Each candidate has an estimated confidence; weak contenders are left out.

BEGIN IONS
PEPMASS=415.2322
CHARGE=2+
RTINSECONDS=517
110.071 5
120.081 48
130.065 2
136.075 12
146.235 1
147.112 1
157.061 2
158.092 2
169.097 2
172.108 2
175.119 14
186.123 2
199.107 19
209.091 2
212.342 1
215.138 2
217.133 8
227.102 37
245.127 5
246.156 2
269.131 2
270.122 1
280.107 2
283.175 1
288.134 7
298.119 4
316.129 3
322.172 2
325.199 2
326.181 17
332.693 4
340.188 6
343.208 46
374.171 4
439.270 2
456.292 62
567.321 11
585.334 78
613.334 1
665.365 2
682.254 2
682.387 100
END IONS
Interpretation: FPELPAR
Reliability: confident, 99%
Mods: none | Error: +0.6 ppm | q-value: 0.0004 | Observed mass: 828.450 Da | Order not fixed by the main ion series: none
Assignments:
* 682.39 = y_6
* 585.33 = y_5
* 456.29 = y_4
* 120.08 = immonium F
* 343.21 = y_3
* 227.10 = int. PE
* 199.11 = int. PE-CO
* 326.18 = y_3-NH3
* 175.12 = y_1
* 567.32 = y_5-H2O
* 217.13 = a_2
* 340.19 = int. PEL
* 245.13 = b_2
* 332.69 = y_6-H2O^2+
* 374.17 = b_3
* 169.10 = int. PA
* 665.37 = y_6-NH3
* 439.27 = y_4-NH3
* 246.16 = y_2
* 209.09 = int. PE-H2O
* 325.20 = y_3-H2O
* 158.09 = y_1-NH3

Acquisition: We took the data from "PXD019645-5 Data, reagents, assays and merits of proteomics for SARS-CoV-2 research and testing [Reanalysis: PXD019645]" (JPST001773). The digestion used trypsin. Mass spectrometer: Orbitrap Fusion Lumos.